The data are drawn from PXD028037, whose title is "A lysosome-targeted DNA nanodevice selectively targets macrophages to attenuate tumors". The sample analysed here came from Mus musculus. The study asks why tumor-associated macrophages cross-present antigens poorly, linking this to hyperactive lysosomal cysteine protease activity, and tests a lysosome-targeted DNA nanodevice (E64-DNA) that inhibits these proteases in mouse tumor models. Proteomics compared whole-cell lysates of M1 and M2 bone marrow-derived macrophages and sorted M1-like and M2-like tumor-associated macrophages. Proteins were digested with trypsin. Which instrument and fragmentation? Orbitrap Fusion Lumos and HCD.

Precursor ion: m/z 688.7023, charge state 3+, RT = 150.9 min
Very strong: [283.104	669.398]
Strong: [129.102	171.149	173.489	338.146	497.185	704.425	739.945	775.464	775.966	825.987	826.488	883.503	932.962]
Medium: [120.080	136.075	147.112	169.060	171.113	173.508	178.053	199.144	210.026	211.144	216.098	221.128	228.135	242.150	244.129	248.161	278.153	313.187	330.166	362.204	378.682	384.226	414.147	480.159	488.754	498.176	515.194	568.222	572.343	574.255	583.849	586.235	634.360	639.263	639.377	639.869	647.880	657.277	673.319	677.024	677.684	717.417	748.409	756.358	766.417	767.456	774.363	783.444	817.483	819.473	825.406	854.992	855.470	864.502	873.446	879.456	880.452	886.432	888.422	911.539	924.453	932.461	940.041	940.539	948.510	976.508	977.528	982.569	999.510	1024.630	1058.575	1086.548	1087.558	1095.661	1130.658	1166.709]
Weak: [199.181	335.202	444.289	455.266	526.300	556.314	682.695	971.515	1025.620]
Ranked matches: {"(-17.03)-QGNMTAALQAALKNPPINTK": "near certain"}
PTMs: cyclisation to pyroglutamate on the N-terminus
Precursor error: +0.8 ppm
Share of listed intensity explained: 58%
Species: Mus musculus
Neutral mass: 2063.085 Da
Stretches of unproven order: Q1-G2, P16-I17
Annotated peaks: 129.102 y1-H2O, 147.112 y1, 169.060 b2, 211.144 int(PI), 216.098 int(NT), 228.135 int(IN), 242.150 int(LQ), 244.129 int(TAA), 248.161 y2, 283.104 b3, 313.187 int(ALQ), 335.202 y6²⁺, 362.204 y3, 384.226 int(AALQ), 414.147 b4, 497.185 b5-H2O, 498.176 b5-NH3, 515.194 b5, 568.222 b6-H2O, 572.343 y5, 583.849 y11²⁺, 586.235 b6, 639.263 b7-H2O, 639.377 y12-NH3²⁺, 647.880 y12²⁺, 657.277 b7, 669.398 y6, 682.695 precursor-H2O³⁺, 704.425 y13²⁺, 739.945 y14²⁺, 766.417 y7-NH3, 775.464 y15²⁺, 775.966 y15²⁺ iso1, 783.444 y7, 817.483 y16-NH3²⁺, 825.987 y16²⁺, 826.488 y16²⁺ iso1, 911.539 y8, 1024.630 y9, 1095.661 y10, 1166.709 y11